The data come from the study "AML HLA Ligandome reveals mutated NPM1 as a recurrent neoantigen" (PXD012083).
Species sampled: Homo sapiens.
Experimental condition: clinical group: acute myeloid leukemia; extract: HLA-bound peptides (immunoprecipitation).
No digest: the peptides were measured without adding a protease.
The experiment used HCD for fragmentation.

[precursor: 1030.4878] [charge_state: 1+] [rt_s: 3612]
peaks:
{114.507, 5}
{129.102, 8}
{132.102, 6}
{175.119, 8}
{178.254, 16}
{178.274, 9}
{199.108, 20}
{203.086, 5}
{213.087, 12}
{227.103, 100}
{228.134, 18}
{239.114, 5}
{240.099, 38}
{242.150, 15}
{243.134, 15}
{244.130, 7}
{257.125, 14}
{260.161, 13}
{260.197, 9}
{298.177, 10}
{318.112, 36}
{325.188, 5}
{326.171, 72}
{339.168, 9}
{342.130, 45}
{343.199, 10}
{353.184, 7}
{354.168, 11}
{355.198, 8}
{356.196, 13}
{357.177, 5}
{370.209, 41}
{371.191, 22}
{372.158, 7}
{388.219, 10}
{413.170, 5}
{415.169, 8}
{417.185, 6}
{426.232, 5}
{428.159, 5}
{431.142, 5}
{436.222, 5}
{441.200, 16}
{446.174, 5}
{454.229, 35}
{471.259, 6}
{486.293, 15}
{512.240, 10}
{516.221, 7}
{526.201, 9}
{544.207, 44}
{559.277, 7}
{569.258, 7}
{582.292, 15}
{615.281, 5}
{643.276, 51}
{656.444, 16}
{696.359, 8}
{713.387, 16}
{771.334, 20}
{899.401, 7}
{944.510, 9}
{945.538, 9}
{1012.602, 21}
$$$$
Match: MADPEVQQI (99%)
Formula: C43H71N11O16S; Share of listed intensity explained: 50%; Backbone bonds with an ion: 7 of 8; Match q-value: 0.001; Source protein: Stress-induced-phosphoprotein 1 (STIP1, P31948); Position in protein: 490-498; Taxon: Homo sapiens
Assigned peaks:
* 132.102 = y1
* 260.161 = y2
* 388.219 = y3
* 713.387 = y6
* 203.086 = b2
* 318.112 = b3
* 415.169 = b4
* 544.207 = b5
* 643.276 = b6
* 771.334 = b7
* 899.401 = b8
* 242.150 = y2-H2O
* 370.209 = y3-H2O
* 696.359 = y6-NH3
* 526.201 = b5-H2O
* 615.281 = a6
* 326.171 = internal PEV
* 339.168 = internal EVQ-H2O
* 342.130 = internal DPE
* 356.196 = internal VQQ
* 357.177 = internal EVQ
* 413.170 = internal ADPE
* 441.200 = internal DPEV
* 454.229 = internal PEVQ
* 582.292 = internal PEVQQ